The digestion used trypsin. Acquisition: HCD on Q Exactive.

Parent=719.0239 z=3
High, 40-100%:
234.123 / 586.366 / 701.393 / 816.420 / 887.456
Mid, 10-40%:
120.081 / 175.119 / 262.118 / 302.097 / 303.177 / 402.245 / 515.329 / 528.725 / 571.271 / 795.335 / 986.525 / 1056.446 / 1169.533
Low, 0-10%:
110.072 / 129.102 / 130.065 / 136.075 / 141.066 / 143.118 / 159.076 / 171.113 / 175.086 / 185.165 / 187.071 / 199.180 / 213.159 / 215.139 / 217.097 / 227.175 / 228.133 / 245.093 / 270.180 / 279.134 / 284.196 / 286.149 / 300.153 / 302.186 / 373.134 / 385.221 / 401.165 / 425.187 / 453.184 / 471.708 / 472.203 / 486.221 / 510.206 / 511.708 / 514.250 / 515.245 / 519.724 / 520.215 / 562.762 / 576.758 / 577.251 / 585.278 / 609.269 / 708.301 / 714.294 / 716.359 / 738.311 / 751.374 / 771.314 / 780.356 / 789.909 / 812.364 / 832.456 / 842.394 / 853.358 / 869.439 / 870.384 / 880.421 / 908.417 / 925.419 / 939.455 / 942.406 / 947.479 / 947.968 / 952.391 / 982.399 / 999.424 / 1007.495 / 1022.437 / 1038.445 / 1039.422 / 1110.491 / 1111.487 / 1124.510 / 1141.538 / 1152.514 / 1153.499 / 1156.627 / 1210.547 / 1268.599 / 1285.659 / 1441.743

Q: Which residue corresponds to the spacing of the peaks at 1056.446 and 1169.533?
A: The gap is 113.087, which matches leucine or isoleucine (L/I), residue mass 113.084.

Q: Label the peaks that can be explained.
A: 175.119 y1 +R; 303.177 y2 +Q; 402.245 y3 +V; 515.329 y4 +I; 586.366 y5 +A; 701.393 y6 +D; 816.420 y7 +D; 887.456 y8 +A; 986.525 y9 +V; 1156.627 y11 +GL; 789.909 y15(2+); 947.479 y18(2+) +SNN; 262.118 b2 +NF; 714.294 b6; 771.314 b7 +G; 870.384 b8 +V; 999.424 b9 +E; 1056.446 b10 +G; 528.725 b10(2+); 1169.533 b11 +L; 1268.599 b12 +V; 286.149 y2-NH3; 385.221 y3-NH3; 869.439 y8-H2O; 245.093 b2-NH3; 853.358 b8-NH3; 982.399 b9-NH3; 1038.445 b10-H2O; 1039.422 b10-NH3; 519.724 b10-H2O(2+); 520.215 b10-NH3(2+); 1152.514 b11-NH3; 576.758 b11-NH3(2+); 234.123 a2; 842.394 a8; 1141.538 a11; 143.118 internal-GL-CO; 159.076 internal-EG-CO; 171.113 internal-GL; 185.165 internal-LV-CO; 187.071 internal-EG; 213.159 internal-LV; 228.133 internal-VQ; 270.180 internal-GLV; 284.196 internal-LVA; 300.153 internal-EGL; 302.097 internal-ADD; 373.134 internal-ADDA; 401.165 internal-VADD; 453.184 internal-SNNH; 110.072 Imm-H; 120.081 Imm-F

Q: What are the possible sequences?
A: NFSNNHGVEGLVADDAIVQR - firm

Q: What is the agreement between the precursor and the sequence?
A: The computed m/z is 719.0224; the error is therefore +2.1 ppm.

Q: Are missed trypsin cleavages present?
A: Missed sites: 0.

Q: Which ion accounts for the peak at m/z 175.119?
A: The peak at m/z 175.119 is assigned to y1, which represents the last residue (R), charge 1+.

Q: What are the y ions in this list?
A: y1, y2, y3, y4, y5, y6, y7, y8, y9, y11, y15 and y18.